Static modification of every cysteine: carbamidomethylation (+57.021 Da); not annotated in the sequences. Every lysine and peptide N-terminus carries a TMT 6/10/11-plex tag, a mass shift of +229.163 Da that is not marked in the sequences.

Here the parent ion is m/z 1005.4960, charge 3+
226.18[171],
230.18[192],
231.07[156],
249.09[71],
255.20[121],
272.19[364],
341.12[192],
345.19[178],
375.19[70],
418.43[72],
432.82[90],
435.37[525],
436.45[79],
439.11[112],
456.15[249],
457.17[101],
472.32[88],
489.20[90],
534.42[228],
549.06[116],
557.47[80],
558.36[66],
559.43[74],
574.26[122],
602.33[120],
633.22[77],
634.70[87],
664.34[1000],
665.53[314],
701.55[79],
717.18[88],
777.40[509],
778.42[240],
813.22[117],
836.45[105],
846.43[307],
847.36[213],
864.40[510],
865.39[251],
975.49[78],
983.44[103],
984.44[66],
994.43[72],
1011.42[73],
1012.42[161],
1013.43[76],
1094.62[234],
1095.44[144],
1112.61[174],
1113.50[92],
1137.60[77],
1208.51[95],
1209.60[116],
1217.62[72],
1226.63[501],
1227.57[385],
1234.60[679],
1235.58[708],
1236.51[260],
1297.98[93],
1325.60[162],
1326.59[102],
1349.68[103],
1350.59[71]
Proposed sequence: DFGDLSFTNVPQDDPYNNLVVYPR (0.99)
Modified residues: only the fixed ones | Formula: C134[13C]4H201N32[15N]O43 | Precursor error: +0.0 ppm | Intensity explained: 66% | Cleavages seen: 14 of 23 | Protein: Arginase-2, mitochondrial (Arg2, O08691) | Protein positions: 67-90 | Organism: Mus musculus | Residues whose order the peaks leave open: F2-D4, P11-D13, Y16-V20, P23-R24
Fragment annotation:
226.18[171] [?],
230.18[192] [?],
231.07[156] [?],
249.09[71] [?],
255.20[121] [y2-NH3],
272.19[364] [y2],
341.12[192] [?],
345.19[178] [b1],
375.19[70] [?],
418.43[72] [?],
432.82[90] [b6++],
435.37[525] [y3],
436.45[79] [y3 13C],
439.11[112] [?],
456.15[249] [?],
457.17[101] [?],
472.32[88] [?],
489.20[90] [?],
534.42[228] [y4],
549.06[116] [?],
557.47[80] [?],
558.36[66] [?],
559.43[74] [?],
574.26[122] [?],
602.33[120] [?],
633.22[77] [?],
634.70[87] [?],
664.34[1000] [b4],
665.53[314] [b4 13C],
701.55[79] [?],
717.18[88] [?],
777.40[509] [b5],
778.42[240] [b5 13C],
813.22[117] [?],
836.45[105] [a6 or y14-H2O++],
846.43[307] [b6-H2O],
847.36[213] [b6-H2O 13C],
864.40[510] [b6],
865.39[251] [b6 13C],
975.49[78] [?],
983.44[103] [?],
984.44[66] [?],
994.43[72] [?],
1011.42[73] [b7],
1012.42[161] [?],
1013.43[76] [?],
1094.62[234] [b8-H2O],
1095.44[144] [b8-H2O 13C],
1112.61[174] [b8],
1113.50[92] [b8 13C],
1137.60[77] [y9],
1208.51[95] [b9-H2O],
1209.60[116] [b9-NH3],
1217.62[72] [y10-NH3],
1226.63[501] [b9],
1227.57[385] [b9 13C],
1234.60[679] [y10],
1235.58[708] [?],
1236.51[260] [?],
1297.98[93] [?],
1325.60[162] [b10],
1326.59[102] [b10 13C],
1349.68[103] [y11],
1350.59[71] [y11 13C]

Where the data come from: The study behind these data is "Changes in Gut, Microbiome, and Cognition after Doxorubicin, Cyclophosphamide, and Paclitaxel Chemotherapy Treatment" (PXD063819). The sample was obtained from Mus musculus. Proteolysis was carried out with trypsin. What were the spectra measured on? Orbitrap Eclipse. Low-resolution MS/MS; allow 0.5 m/z on fragment masses.